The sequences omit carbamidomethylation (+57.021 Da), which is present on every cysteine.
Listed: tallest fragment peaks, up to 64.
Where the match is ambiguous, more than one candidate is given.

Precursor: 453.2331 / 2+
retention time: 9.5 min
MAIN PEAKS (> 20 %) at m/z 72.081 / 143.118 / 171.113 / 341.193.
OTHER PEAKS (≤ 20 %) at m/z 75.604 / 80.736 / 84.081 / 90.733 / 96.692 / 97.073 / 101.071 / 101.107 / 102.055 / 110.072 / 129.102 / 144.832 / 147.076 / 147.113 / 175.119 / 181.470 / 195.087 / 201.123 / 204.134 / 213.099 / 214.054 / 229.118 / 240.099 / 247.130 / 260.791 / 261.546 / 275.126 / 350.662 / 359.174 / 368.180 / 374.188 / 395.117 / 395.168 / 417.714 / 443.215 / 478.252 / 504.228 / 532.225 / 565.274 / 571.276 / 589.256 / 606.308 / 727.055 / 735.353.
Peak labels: {"147.113": "y1 +K", "204.134": "y2 +G", "341.193": "y3 +H", "478.252": "y4 +H", "606.308": "y5 +Q", "735.353": "y6 +E", "368.180": "y6²⁺", "417.714": "y7²⁺ +V", "171.113": "b2 +AV", "565.274": "b5 +EQH", "129.102": "y1-H2O", "359.174": "y6-H2O²⁺", "143.118": "a2", "195.087": "internal HG", "201.123": "internal VE-CO", "229.118": "internal VE", "247.130": "internal HH-CO", "275.126": "internal HH", "395.168": "internal EQH", "532.225": "internal EQHH", "72.081": "immonium V", "84.081": "immonium K-NH3", "101.071": "immonium Q", "101.107": "immonium K", "102.055": "immonium E", "110.072": "immonium H"}
Proposed sequence: AVEQHHGK (99%)
Mods: none | Theoretical neutral mass: 904.4515 Da | Matched intensity: 88% | Measured neutral mass: 904.452 Da

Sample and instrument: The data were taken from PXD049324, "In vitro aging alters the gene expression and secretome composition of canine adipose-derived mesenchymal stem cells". The sample was taken from Canis lupus familiaris. The sample: strain: adipose-derived mesenchymal stem cells; material: secretome (conditioned culture medium); health: healthy donor; medium: serum-free DMEM low glucose, 48 h; extract: TCA/deoxycholate protein precipitation, trypsin digest. The peptides come from proteins digested with trypsin. The instrument was Q Exactive Plus.